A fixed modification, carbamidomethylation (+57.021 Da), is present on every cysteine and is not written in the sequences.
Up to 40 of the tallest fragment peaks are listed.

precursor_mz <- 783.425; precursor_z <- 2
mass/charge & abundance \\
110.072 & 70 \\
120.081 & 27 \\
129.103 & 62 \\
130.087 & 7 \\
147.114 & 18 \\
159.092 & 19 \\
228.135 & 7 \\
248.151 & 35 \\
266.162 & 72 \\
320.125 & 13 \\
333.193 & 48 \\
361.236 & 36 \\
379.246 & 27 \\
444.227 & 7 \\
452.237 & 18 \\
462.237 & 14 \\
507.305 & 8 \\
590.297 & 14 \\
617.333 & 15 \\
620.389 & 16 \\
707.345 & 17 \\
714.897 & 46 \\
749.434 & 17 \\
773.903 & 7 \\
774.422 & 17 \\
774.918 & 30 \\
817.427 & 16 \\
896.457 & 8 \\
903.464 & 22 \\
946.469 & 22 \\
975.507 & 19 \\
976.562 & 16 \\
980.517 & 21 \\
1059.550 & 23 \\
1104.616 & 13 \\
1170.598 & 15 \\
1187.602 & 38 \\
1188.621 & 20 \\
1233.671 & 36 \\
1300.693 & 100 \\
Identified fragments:
147.114 → y(1)
333.193 → y(2)
462.237 → y(3)
590.297 → y(4)
817.427 → y(6)
946.469 → y(7)
1059.550 → y(8)
1187.602 → y(9)
1300.693 → y(10)
714.897 → y(11)(2+)
266.162 → b(2)
379.246 → b(3)
507.305 → b(4)
620.389 → b(5)
749.434 → b(6)
976.562 → b(8)
1104.616 → b(9)
1233.671 → b(10)
617.333 → b(10)(2+)
129.103 → y(1)-H2O
130.087 → y(1)-NH3
444.227 → y(3)-H2O
248.151 → b(2)-H2O
361.236 → b(3)-H2O
774.422 → prec-H2O(2+)
774.918 → prec-NH3(2+)
228.135 → internal QV
110.072 → imm(H)
159.092 → imm(W)
Suggested sequence: HKIQLEQVQEWK (99%)
Formula: C71H112N20O20 | Monoisotopic mass: 1564.8362 Da | Intensity explained: 82% | Taxon: Homo sapiens | Stretches of unproven order: Q7-V8

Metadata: This one is from Homo sapiens. Peptides were generated by digestion with trypsin. Ions fragmented via HCD.